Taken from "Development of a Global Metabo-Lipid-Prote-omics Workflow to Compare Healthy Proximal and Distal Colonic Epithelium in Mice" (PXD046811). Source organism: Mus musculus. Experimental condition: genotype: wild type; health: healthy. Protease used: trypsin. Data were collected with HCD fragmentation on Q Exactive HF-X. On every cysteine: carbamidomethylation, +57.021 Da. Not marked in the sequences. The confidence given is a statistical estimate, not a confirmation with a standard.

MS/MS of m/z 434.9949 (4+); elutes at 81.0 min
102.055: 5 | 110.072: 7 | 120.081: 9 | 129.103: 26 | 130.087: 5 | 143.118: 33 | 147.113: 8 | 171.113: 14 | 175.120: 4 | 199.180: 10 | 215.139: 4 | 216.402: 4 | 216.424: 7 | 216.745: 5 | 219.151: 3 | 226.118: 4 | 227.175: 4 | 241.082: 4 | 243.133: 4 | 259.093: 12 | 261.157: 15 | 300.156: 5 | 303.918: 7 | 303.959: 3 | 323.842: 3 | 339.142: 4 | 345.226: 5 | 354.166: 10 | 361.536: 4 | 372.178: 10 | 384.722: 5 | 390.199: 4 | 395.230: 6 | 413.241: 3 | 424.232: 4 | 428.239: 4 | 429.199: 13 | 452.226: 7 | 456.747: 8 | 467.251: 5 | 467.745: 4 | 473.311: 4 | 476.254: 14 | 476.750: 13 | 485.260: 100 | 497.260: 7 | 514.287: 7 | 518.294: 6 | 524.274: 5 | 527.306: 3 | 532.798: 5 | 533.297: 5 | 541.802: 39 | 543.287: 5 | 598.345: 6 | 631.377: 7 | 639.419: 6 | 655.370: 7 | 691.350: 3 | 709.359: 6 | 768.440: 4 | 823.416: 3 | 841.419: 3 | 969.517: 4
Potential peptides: {"GLEELLIGGSHLKENK": 0.99}
Modified residues: none | Chemical formula: C76H129N21O25 | Calculated mass: 1735.9468 Da | Error: +2.1 ppm | Bonds covered: 14 of 15 | From protein: Collagen alpha-1(VI) chain (Col6a1, Q04857) | Organism: Mus musculus
Ion assignments:
mz,ion
102.055,imm(E)
110.072,imm(H)
129.103,y1-H2O
130.087,y1-NH3
143.118,a2
147.113,y1
171.113,b2
199.180,internal LL-CO
215.139,internal LE-CO
227.175,internal LL
241.082,internal EE-H2O
243.133,internal LE
259.093,internal EE
261.157,y2
300.156,b3
323.842,y9 3+
339.142,internal GGSH
354.166,internal LEE-H2O
361.536,y10 3+
372.178,internal LEE
384.722,y6 2+
390.199,y3
428.239,y7 2+
429.199,b4
456.747,y8 2+
476.254,y9-H2O 2+
476.750,y9-NH3 2+
485.260,y9 2+
518.294,y4
524.274,b5-H2O
532.798,y10-H2O 2+
533.297,y10-H2O 2+ isotope
541.802,y10 2+
598.345,y11 2+
631.377,y5
655.370,b6
969.517,b10